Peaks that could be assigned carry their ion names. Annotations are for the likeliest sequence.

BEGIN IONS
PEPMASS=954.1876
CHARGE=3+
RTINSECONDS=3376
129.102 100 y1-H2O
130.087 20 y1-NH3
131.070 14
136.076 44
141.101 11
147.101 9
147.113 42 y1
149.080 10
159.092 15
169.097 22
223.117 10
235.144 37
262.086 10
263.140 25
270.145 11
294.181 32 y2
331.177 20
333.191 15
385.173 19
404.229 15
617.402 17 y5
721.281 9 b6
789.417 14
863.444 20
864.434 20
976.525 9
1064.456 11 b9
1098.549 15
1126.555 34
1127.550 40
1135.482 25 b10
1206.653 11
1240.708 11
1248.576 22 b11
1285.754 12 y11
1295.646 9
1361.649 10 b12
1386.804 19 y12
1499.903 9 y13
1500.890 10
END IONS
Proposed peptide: KTC(cam)ESDTLEALLLTASERPKPLLFK, 0.90
Mods: carbamidomethylation on C3; Chemical formula: C127H214N32O40S; Calculated mass: 2859.5416 Da; Explained intensity: 41%; Protein match: UDP-glucose:glycoprotein glucosyltransferase 1 (UGGT1, Q9NYU2); Order taken from the database: K1-D6, T7-E9, A15-K20, P21-L23

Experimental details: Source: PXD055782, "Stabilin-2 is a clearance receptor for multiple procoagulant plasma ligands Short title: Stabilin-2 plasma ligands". Species: Homo sapiens. The sample: material: cultured cells incubated with human plasma; treatment: human plasma and biotin (TurboID proximity labeling); extract: streptavidin pull-down of biotinylated proteins. Digestion was done with trypsin. Data were collected with HCD fragmentation on Q Exactive.